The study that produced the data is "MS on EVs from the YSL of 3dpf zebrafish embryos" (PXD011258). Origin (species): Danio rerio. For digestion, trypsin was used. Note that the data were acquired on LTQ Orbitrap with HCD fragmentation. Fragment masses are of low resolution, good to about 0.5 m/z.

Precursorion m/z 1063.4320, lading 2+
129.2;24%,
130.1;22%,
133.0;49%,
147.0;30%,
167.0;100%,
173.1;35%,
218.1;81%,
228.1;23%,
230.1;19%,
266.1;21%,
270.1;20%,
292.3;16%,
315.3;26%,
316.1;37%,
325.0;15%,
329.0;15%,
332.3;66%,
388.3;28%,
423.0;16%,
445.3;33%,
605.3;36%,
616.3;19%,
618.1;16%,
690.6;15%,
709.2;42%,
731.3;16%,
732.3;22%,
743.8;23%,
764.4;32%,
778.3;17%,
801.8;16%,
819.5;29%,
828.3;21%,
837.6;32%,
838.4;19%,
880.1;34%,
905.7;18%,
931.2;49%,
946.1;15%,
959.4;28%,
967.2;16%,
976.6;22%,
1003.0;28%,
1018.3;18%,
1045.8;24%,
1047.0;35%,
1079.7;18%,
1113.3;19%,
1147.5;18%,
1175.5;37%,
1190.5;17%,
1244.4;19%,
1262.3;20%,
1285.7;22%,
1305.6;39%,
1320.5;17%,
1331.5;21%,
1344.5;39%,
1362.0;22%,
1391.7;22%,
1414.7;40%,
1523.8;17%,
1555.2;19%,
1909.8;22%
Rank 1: SLDEC[Carbamidomethyl]C[Carbamidomethyl]H[Carbamidomethyl]SESSTAC[Carbamidomethyl]LNAK [70%]
Precursor neutral mass: 2124.849 Da
Assigned peaks:
129.2;24% = y1-H2O,
130.1;22% = ?,
133.0;49% = ?,
147.0;30% = y1,
167.0;100% = ?,
173.1;35% = a2,
218.1;81% = y2,
228.1;23% = ?,
230.1;19% = ?,
266.1;21% = ?,
270.1;20% = ?,
292.3;16% = ?,
315.3;26% = y3-NH3,
316.1;37% = b3,
325.0;15% = ?,
329.0;15% = ?,
332.3;66% = y3,
388.3;28% = ?,
423.0;16% = ?,
445.3;33% = y4,
605.3;36% = b5 or y5,
616.3;19% = ?,
618.1;16% = ?,
690.6;15% = ?,
709.2;42% = ?,
731.3;16% = ?,
732.3;22% = ?,
743.8;23% = ?,
764.4;32% = ?,
778.3;17% = ?,
801.8;16% = ?,
819.5;29% = ?,
828.3;21% = ?,
837.6;32% = ?,
838.4;19% = ?,
880.1;34% = ?,
905.7;18% = ?,
931.2;49% = ?,
946.1;15% = ?,
959.4;28% = b7,
967.2;16% = ?,
976.6;22% = ?,
1003.0;28% = ?,
1018.3;18% = ?,
1045.8;24% = ?,
1047.0;35% = ?,
1079.7;18% = ?,
1113.3;19% = ?,
1147.5;18% = ?,
1175.5;37% = b9,
1190.5;17% = ?,
1244.4;19% = b10-H2O,
1262.3;20% = b10,
1285.7;22% = ?,
1305.6;39% = ?,
1320.5;17% = ?,
1331.5;21% = b11-H2O,
1344.5;39% = ?,
1362.0;22% = ?,
1391.7;22% = ?,
1414.7;40% = ?,
1523.8;17% = ?,
1555.2;19% = ?,
1909.8;22% = ?